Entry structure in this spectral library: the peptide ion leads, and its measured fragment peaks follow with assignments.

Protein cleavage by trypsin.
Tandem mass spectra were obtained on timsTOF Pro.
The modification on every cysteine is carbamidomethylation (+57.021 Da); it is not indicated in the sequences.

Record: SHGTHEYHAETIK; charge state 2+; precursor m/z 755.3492
225.09|16 b2
260.19|7 y2
283.12|8
361.24|31 y3
362.24|6
383.16|24 b4
412.15|8
425.17|14 int GTHE
461.20|9
461.70|10
475.19|10 b8^2
475.70|12 b8^2+i
490.28|20 y4
492.23|10 a5
510.71|28 b9^2
520.22|24 b5
521.23|6
539.23|5
561.24|5
561.31|28 y5
573.24|8
575.23|36 b10^2
581.23|7
582.24|8
589.24|6
590.23|7
591.23|10
599.23|11
602.25|7
603.74|9
607.74|9
612.25|6
616.75|69 b11-H2O^2
625.29|9
625.75|100 b11^2
634.30|6 y11-H2O^2
634.80|6 y11-NH3^2
641.27|6
643.30|55 y11^2
643.80|60 y11^2+i
646.29|8
646.77|6
649.26|33 b6
659.29|12
660.79|7
668.30|21
673.29|36 b12-H2O^2
673.79|40 b12-H2O^2+i
680.36|7 y6-H2O
682.30|42 b12^2
691.80|10
697.31|6
698.37|47 y6
702.83|7 y12-H2O^2
703.33|14 y12-NH3^2
705.78|9
707.28|6
707.83|6
711.83|25 y12^2
712.34|29 y12^2+i
715.33|6
722.83|8
724.34|7
724.83|14
725.30|9
728.83|61
731.29|9
733.33|12
737.34|19
737.83|21
738.32|6
746.34|76 prec-H2O^2
747.31|16
747.36|5
747.80|7
757.31|22
758.73|8
784.32|6
796.32|8
812.32|32 b7
813.33|18
861.43|38 y7
921.38|7 a8
925.37|16
949.38|24 b8
972.46|7 y8-H2O
990.47|23 y8
992.41|5
1002.40|5 b9-H2O
1010.40|8
1020.42|7 b9
1021.42|13
1026.41|6
1127.54|24 y9
1149.46|32 b10
1228.58|7 y10
1229.58|13
1250.50|6 b11
1251.50|8 b11+i
1285.60|34 y11
How sure: firm

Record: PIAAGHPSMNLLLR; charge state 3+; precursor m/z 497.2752
209.03|3
235.12|4
239.13|4
264.11|3
276.15|3
287.14|4
292.13|3 int GHP
294.16|4
296.17|4
298.12|3
309.16|7
316.13|4
337.16|11 int AAGH
339.20|4
354.19|4
372.14|4
379.72|4
382.16|5
392.25|4
394.24|4
398.69|3
411.24|4
411.33|3
413.20|4
422.24|3
423.25|4
428.19|3
430.17|8 int PSMN
432.18|4
447.20|4
450.23|4
451.16|4
460.15|9
460.22|3
468.26|4
468.71|4
472.26|5 y8^2
481.31|4
489.21|4
505.22|4
514.36|9 y4
515.25|11
516.23|4
518.29|4
519.30|7
525.23|6
531.29|4
540.80|8 y9^2
546.21|3
560.29|4 y10-H2O^2
563.33|3
568.16|4
568.32|4
569.81|6
577.16|5
587.30|4
595.25|3
595.81|4 y11-H2O^2
596.25|3
611.32|6
628.40|12
628.41|7 y5
629.41|9
640.34|5
640.36|4 y12^2
640.85|9
656.34|4 int PSMNLL
664.31|4
671.30|4
687.87|4 y13-H2O^2
691.46|4
696.89|4 y13^2
697.88|10
698.71|4
734.39|4
742.42|4 y6-NH3
744.43|5
759.44|23 y6
761.46|3
762.35|4
766.32|4
769.32|3
770.41|4
777.41|4
781.39|6
783.35|3
830.37|5
846.48|34 y7
849.47|3
879.38|4
880.41|3
925.50|5 y8-H2O
927.51|4
943.38|3
943.50|4
943.53|100 y8
945.56|4
977.45|3
1001.37|4
1045.56|3
How sure: firm

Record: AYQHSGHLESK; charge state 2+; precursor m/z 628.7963
235.10|13 b2
289.76|8
303.12|16
358.78|14
388.79|13
392.78|44
396.73|12
399.20|30
411.77|12
419.17|10 int HSGH
432.77|9
437.22|12
452.76|27
452.77|29
456.76|16
460.76|29
473.22|9
476.27|13 y4
477.69|37
493.74|22
495.84|13
496.24|15
500.24|11
501.26|18
503.73|22
503.74|14
506.75|12
510.71|14
511.75|28 y9^2
511.89|12
512.73|18
524.24|40
526.12|12
528.71|15
528.76|15
529.24|13
532.25|14
532.26|11
546.77|19
547.22|15 b10-NH3^2
552.70|16
556.25|21
569.24|29 b5-H2O
571.74|8
571.75|10
575.74|10
579.28|14
587.26|17 b5
594.31|9
599.26|15
602.65|8
603.29|24
611.78|13
613.32|25 y5
613.80|16
615.28|10
615.30|12
616.28|19
619.32|16
619.78|26
619.80|18 prec-H2O^2
620.29|23 prec-NH3^2
632.55|22
637.30|11
643.28|14
661.29|14
670.34|42 y6
681.37|14
682.35|13
711.29|8
729.36|12
753.35|17
757.38|74 y7
781.32|68 b7
806.35|11
847.41|14
855.41|10
857.01|10
858.41|13
871.43|9
871.46|14
876.42|13 b8-H2O
876.43|11 y8-H2O
893.09|19
894.44|100 y8
895.41|13
895.43|31
896.95|10
941.46|9
941.49|10
943.48|24
988.45|14
1005.47|12 y9-NH3
1006.43|12 b9-NH3
1023.49|11
1024.43|12
1038.48|9
1041.49|12
1067.47|9
1112.49|9
How sure: firm

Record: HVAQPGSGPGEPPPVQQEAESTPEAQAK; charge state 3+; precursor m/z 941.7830
298.14|4 int PEA
346.20|9 y3
436.23|21 b4
511.75|9
519.28|5
551.30|8
556.27|5
557.76|6 b12^2
582.24|3
606.28|11 b13^2
633.29|10
643.33|44 y6
644.32|20
645.30|8
647.34|10
654.82|9 b14^2
659.32|8 b7-H2O
677.33|5 b7
679.33|8 int PPVQQE
682.20|5
682.31|4
699.82|10 y13-H2O^2
704.35|8 b15^2
708.83|9 y13^2
734.34|6
734.35|5 b8
744.37|14 y7
745.39|8
746.79|3
763.99|3
768.37|9 b16^2
769.39|7
774.09|8
776.38|6
776.90|8
779.00|6
831.42|10 b9
832.41|14 b17^2
847.44|7
855.41|10
855.42|8 y16^2
880.35|5
887.91|10 b18-H2O^2
895.43|28 y17-NH3^2
896.92|8
896.94|7 b18^2
903.94|60 y17^2
904.42|10
912.22|3
932.45|8 b19^2
933.45|10
934.40|8
935.77|13 prec-H2O^3
935.84|5
936.71|6
937.11|8
937.29|7
944.35|6
948.45|6
948.70|5
961.45|6
962.97|3
978.47|9
996.97|7 b20^2
1002.57|8
1017.46|100 b11
1019.44|5
1019.49|6
1019.76|3
1031.47|11 b21-H2O^2
1031.50|4 y10
1032.50|11
1033.45|12
1041.48|6
1041.51|4
1041.97|7
1063.50|5
1074.50|13
1075.94|3
1082.98|10
1092.00|7
1116.52|5
1130.53|10 b23-H2O^2
1143.47|6
1147.54|8
1164.54|4
1173.22|3
1186.55|8
1194.56|7 y24^2
1195.55|9 b24-NH3^2
1240.08|4
1240.76|5
1243.81|3
1248.54|6
1249.55|7
1270.59|6 y12-H2O
1339.12|8 b27^2
1379.69|6
1408.68|9
1612.76|4 y15
How sure: firm